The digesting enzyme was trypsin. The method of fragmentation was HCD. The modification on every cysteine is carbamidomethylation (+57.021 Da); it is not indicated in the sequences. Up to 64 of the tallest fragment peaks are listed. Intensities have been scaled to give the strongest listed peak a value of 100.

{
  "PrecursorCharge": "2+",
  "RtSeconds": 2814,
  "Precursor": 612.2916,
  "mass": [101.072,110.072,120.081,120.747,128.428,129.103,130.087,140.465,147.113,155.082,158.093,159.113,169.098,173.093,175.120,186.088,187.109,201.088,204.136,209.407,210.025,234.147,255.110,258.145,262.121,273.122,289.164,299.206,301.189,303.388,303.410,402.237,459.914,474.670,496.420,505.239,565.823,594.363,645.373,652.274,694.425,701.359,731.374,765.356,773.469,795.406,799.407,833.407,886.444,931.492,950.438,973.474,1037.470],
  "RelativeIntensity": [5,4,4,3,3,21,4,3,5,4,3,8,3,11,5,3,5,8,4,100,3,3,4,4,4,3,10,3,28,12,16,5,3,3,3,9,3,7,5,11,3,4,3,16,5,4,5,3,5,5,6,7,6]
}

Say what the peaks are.
175.120 (y1), 289.164 (y2), 505.239 (y4), 652.274 (y5), 765.356 (y6), 950.438 (y8), 1037.470 (y9), 187.109 (b2), 158.093 (y1-NH3), 701.359 (y6-CH4SO), 886.444 (y8-CH4SO), 973.474 (y9-CH4SO), 169.098 (b2-H2O), 159.113 (a2), 101.072 (Imm-Q)

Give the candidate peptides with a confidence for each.
VSSGQLM(ox)TDNR
Match confidence: 99%
Alternatives: none

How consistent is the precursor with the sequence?
Compared with the calculated m/z (612.2879), the error amounts to +6.1 ppm.

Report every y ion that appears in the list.
y1, y2, y4, y5, y6, y8 and y9.

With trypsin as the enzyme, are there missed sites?
None present.